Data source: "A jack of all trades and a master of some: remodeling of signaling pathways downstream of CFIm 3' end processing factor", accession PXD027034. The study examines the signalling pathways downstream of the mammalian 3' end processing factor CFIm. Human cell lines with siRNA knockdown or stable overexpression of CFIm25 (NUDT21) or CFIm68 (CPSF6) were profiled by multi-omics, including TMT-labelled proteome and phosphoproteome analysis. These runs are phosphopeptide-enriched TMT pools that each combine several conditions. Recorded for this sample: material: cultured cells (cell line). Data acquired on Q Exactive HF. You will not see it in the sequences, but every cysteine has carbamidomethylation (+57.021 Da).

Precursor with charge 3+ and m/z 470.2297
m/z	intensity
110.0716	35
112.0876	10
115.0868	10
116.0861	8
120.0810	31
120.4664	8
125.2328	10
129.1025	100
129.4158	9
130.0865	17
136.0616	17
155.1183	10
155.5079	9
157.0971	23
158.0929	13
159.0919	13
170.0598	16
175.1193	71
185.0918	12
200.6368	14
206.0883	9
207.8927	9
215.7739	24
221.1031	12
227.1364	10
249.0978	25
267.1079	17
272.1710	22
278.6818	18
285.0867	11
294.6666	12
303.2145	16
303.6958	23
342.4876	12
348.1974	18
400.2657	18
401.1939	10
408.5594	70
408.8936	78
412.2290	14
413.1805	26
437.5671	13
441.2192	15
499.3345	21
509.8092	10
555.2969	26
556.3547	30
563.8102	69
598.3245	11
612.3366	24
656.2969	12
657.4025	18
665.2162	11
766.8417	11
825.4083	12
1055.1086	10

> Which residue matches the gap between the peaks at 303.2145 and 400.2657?
The gap comes to 97.0512. The residue that fits is proline (P), residue mass 97.0528.

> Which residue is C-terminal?
Arginine (R).

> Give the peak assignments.
175.12 y1; 563.81 y9-98^2; 120.08 imm F; 612.34 y10-98^2; 157.10 a2; 400.27 y3; 303.21 y2; 441.22 y10^3; 200.64 y3^2; 437.57 precursor-98^3; 158.09 y1-17; 185.09 b2; 112.09 imm R-17

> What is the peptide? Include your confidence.
SPQRFPES[Phospho]PKR
Posterior probability: 99%